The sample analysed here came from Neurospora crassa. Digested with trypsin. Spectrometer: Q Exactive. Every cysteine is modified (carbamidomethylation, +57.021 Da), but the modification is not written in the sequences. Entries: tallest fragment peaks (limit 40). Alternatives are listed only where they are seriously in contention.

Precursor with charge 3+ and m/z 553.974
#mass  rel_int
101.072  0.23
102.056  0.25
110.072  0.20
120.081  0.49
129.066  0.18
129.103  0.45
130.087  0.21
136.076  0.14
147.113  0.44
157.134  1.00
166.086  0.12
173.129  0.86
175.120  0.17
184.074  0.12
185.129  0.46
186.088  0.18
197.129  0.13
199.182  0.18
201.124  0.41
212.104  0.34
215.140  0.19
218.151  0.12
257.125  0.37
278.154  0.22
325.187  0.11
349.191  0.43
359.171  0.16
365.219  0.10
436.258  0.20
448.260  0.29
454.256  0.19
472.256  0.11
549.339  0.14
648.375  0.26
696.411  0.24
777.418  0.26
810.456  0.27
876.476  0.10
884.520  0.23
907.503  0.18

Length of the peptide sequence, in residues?
Number of residues: 16.

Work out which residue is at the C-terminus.
Lysine, K.

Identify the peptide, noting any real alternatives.
  AIAGQLTEVESLVAMK (99%)

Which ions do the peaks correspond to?
101.072: imm Q | 102.056: imm E | 129.103: y1-H2O | 130.087: y1-NH3 | 147.113: y1 | 157.134: a2 | 185.129: b2 | 257.125: internal AGQ | 278.154: y2 | 349.191: y3 | 448.260: y4 | 648.375: y6 | 777.418: y7

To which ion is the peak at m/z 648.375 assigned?
The signal at m/z 648.375 corresponds to y6, namely the last 6 residues (SLVAMK), charge 1+.

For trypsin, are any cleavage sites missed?
The peptide contains none.